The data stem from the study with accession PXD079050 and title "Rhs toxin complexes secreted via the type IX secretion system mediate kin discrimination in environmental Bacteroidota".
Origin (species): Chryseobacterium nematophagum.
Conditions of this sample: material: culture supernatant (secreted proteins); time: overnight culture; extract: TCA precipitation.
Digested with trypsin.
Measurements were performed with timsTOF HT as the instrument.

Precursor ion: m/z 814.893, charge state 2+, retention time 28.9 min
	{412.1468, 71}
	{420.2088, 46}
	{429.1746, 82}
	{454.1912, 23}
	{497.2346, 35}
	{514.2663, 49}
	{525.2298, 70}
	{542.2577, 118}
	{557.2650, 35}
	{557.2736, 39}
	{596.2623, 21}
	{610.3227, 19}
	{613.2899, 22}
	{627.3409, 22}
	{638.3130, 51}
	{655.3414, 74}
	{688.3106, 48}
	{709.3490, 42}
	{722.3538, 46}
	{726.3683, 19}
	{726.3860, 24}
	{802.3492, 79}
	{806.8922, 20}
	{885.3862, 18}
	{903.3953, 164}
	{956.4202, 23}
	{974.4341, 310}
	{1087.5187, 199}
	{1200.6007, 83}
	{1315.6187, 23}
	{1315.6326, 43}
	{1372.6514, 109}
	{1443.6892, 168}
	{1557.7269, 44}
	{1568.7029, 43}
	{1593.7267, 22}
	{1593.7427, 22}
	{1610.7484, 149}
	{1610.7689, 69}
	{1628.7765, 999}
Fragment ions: 412.1468 is b5-NH3, 420.2088 is y4, 429.1746 is b5, 525.2298 is b6-NH3, 542.2577 is b6, 557.2650 is y5, 638.3130 is b7-NH3, 655.3414 is b7, 688.3106 is y6, 709.3490 is b8-NH3, 722.3538 is y14++, 726.3860 is b8, 802.3492 is y7, 885.3862 is y8-H2O, 903.3953 is y8, 956.4202 is y9-H2O, 974.4341 is y9, 1087.5187 is y10, 1200.6007 is y11, 1315.6326 is y12, 1372.6514 is y13, 1443.6892 is y14, 1557.7269 is y15, 1628.7765 is precursor
Candidates:
1. ANAGDILATNMHSEGK (confident)
Mods: none
Calculated monoisotopic mass: 1627.7624 Da
Explained intensity: 83%
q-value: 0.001
Protein match: Beta-ketoacyl-[acyl-carrier-protein] synthase III (fabH, A0A3M7TEI9)
Organism: Chryseobacterium nematophagum